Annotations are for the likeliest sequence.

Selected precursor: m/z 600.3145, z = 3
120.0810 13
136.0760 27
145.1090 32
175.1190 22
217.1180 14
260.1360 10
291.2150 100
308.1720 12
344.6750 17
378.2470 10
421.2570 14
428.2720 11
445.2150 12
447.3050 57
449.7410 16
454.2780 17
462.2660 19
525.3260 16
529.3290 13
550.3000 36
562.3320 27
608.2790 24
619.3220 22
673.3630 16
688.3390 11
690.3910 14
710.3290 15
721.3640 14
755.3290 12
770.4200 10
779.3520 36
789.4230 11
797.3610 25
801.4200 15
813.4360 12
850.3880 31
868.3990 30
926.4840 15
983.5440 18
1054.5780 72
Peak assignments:
291.2150 → y1 +K[iTRAQ4plex]
447.3050 → y3 +GV
562.3320 → y4 +D
690.3910 → y5 +Q
308.1720 → b1 +[iTRAQ4plex]-Y
421.2570 → b2 +L
550.3000 → b3 +E
710.3290 → b4 +C[Carbamidomethyl]
797.3610 → b5 +S
868.3990 → b6 +A
673.3630 → y5-NH3
801.4200 → y6-NH3
779.3520 → b5-H2O
850.3880 → b6-H2O
136.0760 → Y immonium
145.1090 → tag ion
Candidates:
1. [iTRAQ4plex]-YLEC[Carbamidomethyl]SALQQDGVK[iTRAQ4plex]	high, 99%
Elemental formula: C72[13C]6H127N19[15N]2O25S | Error: +2.3 ppm | Share of listed intensity explained: 54% | Backbone bonds with an ion: 10 of 12 | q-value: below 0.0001 | Residues the ladder does not order: L7-Q8, G11-V12

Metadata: The biological source of the sample is Mus musculus. Digestion was done with trypsin. The mass spectrometer was Q Exactive.